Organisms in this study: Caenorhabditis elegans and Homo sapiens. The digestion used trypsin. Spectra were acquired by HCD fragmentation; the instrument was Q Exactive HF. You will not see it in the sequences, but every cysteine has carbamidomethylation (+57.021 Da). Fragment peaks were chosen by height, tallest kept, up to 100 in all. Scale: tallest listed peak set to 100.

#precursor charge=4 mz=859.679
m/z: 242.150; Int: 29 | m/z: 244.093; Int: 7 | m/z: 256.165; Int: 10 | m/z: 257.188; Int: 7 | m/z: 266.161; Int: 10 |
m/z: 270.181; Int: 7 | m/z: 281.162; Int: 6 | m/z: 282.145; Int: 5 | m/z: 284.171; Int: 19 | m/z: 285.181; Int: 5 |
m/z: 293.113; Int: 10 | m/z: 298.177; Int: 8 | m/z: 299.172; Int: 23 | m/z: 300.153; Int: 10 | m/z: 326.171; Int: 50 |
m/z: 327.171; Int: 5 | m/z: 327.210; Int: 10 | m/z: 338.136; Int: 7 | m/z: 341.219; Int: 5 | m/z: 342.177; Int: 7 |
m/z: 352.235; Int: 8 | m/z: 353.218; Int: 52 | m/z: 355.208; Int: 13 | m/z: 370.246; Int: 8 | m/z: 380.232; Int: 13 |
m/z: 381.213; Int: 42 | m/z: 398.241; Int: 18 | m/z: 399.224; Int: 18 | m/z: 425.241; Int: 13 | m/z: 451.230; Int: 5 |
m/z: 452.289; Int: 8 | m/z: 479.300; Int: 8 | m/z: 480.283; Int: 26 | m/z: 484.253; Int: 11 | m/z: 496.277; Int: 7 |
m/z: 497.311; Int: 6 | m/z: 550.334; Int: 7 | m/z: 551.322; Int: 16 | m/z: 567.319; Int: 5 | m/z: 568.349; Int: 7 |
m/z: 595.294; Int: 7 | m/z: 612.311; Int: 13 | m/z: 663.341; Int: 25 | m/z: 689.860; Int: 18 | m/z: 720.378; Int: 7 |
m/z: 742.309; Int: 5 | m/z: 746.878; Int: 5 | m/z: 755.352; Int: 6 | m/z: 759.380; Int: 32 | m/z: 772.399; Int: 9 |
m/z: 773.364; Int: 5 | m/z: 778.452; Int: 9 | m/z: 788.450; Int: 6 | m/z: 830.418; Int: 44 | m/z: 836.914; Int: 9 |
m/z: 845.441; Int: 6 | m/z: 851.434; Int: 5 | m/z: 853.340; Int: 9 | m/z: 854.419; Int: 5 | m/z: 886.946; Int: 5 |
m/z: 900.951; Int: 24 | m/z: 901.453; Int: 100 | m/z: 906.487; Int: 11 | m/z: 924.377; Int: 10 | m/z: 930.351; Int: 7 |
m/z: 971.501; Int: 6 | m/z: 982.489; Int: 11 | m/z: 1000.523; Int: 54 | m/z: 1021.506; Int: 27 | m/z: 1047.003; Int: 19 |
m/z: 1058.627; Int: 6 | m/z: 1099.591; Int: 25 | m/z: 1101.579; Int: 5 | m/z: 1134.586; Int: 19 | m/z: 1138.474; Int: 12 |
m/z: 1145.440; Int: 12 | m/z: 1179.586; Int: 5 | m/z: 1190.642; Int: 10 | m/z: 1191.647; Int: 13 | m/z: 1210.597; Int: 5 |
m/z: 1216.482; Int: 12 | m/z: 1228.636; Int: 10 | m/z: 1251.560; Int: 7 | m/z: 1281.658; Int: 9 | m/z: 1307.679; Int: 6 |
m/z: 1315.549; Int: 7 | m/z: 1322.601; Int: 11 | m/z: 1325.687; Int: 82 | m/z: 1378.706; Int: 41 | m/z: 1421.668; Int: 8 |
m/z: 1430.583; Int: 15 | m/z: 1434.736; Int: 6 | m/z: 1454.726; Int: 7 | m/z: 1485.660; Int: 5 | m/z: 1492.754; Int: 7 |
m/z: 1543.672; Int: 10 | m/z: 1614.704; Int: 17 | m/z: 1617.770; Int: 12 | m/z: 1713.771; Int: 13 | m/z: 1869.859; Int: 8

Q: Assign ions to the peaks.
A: y_2 = 284.171, y_3 = 355.208, y_4 = 484.253, y_5 = 612.311, y_6 = 759.380, y_7 = 830.418, y_8 = 901.453, y_8 2+ = 451.230, y_9 = 1000.523, y_10 = 1099.591, y_11 = 1228.636, y_12 = 1325.687, y_12 2+ = 663.341, y_13 = 1454.726, b_2 = 242.150, b_3 = 299.172, b_4 = 398.241, b_5 = 497.311, b_6 = 568.349, y_2-H2O = 266.161, y_12-H2O = 1307.679, b_3-H2O = 281.162, b_3-NH3 = 282.145, b_4-H2O = 380.232, b_4-NH3 = 381.213, b_5-H2O = 479.300, b_5-NH3 = 480.283, b_6-H2O = 550.334, b_6-NH3 = 551.322, b_8-H2O = 778.452, b_17-H2O 2+ = 772.399, b_18-H2O 2+ = 836.914, b_19-H2O 2+ = 900.951, b_20-H2O 2+ = 982.489, b_21-H2O 2+ = 1047.003, a_4 = 370.246, internal-GAD = 244.093, internal-GVV = 256.165, internal-LGV = 270.181, internal-YE = 293.113, internal-PEV = 326.171, internal-VVAA = 341.219, internal-VAID = 399.224, internal-PEVV = 425.241, internal-PEVVA = 496.277, internal-PEVVAA = 567.319

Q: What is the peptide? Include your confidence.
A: QLGVVAIDVAGSAHGADEQYEPEVVAAFQEAHK (99%)

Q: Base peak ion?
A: At m/z 901.453: y_8, corresponding to the last 8 residues (AAFQEAHK), charge 1+.

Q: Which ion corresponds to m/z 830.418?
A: The peak at m/z 830.418 is the ion y_7, which here means the last 7 residues (AFQEAHK), charge 1+.

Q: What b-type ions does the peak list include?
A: b2, b3, b4, b5 and b6.